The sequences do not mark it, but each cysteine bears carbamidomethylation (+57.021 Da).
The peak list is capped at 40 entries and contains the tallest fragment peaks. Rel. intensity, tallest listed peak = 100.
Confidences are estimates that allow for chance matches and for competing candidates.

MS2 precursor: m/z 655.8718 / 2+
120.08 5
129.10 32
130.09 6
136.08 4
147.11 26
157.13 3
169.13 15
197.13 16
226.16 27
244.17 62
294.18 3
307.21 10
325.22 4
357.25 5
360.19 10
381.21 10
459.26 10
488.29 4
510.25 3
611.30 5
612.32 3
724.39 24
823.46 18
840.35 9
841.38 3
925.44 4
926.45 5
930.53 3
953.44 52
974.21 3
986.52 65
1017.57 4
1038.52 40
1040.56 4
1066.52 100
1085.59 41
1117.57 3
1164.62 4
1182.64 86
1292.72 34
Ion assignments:
147.11,y1
294.18,y2
381.21,y3
510.25,y4
611.30,y5
724.39,y6
823.46,y7
986.52,y8
1085.59,y9
1182.64,y10
226.16,b2
325.22,b3
488.29,b4
930.53,b8
1017.57,b9
1164.62,b10
129.10,y1-H2O
130.09,y1-NH3
307.21,b3-H2O
169.13,int(PV-CO)
197.13,int(PV)
360.19,int(PVY)
459.26,int(PVYV)
120.08,imm F
136.08,imm Y
Ranked matches:
1) KPVYVLTESFK (confidence 99%)
Formula: C63H99N13O17 | Theoretical neutral mass: 1309.7282 Da | Error: +0.7 ppm | Matched intensity: 57% | Cleavages seen: 10 of 10 | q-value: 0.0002 | Protein: Translation initiation factor eIF2B subunit alpha (LOC113492631, A0A7E5VCI0)

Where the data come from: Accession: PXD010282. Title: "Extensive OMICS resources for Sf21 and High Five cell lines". Species in the dataset: Spodoptera frugiperda and Trichoplusia ni. Sample details: strain: High Five; material: cells; extract: tryptic peptides, high pH reversed-phase prefractionated; method: MaxQuant Andromeda peak list, HCD FTMS. The enzyme used for digestion was trypsin. Peaks come from MaxQuant's processed lists, in which most multiply charged fragments are given as 1+.